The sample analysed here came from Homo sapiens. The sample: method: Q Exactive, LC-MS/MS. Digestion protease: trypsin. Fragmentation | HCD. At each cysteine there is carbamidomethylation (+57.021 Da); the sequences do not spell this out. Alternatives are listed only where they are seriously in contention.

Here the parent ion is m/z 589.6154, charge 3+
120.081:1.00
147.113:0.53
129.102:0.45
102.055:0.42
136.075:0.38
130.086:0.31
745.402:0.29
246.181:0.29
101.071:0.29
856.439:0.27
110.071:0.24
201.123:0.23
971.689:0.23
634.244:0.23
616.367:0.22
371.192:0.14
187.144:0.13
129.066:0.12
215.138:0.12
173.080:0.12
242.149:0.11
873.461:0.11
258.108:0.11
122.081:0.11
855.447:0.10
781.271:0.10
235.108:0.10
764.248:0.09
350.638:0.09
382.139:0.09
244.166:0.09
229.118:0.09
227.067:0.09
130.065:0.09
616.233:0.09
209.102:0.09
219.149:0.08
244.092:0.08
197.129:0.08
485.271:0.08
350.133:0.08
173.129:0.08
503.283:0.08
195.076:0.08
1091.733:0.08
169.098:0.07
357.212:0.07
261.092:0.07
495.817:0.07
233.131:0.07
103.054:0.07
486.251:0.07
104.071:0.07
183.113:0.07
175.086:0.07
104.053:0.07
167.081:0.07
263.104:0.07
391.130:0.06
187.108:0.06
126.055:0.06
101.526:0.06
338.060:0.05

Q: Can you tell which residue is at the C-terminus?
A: K, lysine.

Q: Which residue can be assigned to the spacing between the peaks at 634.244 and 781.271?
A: With a residue mass of 147.035, methionine (M) with oxidation matches the gap of 147.027.

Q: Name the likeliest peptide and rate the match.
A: QDFDQM[Oxidation]LQEIQEVK
Assignment confidence: secure, 99%

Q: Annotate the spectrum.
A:
mz,ion
101.07,a1
102.06,immonium E
104.05,immonium M
120.08,immonium F
129.10,y1-18
130.09,y1-17
147.11,y1
201.12,internal EV-28
227.07,b2-17
229.12,internal EV
235.11,internal DF-28
242.15,internal LQ
244.09,b2
246.18,y2
258.11,internal QE
263.10,internal DF
357.21,y3-18
371.19,internal LQE
391.13,internal DQM[Oxidation]
485.27,y4-18
486.25,y4-17
503.28,y4
616.23,b5-18
616.37,y5
634.24,b5
745.40,y6
764.25,b6-17
781.27,b6
855.45,y7-18
856.44,y7-17
873.46,y7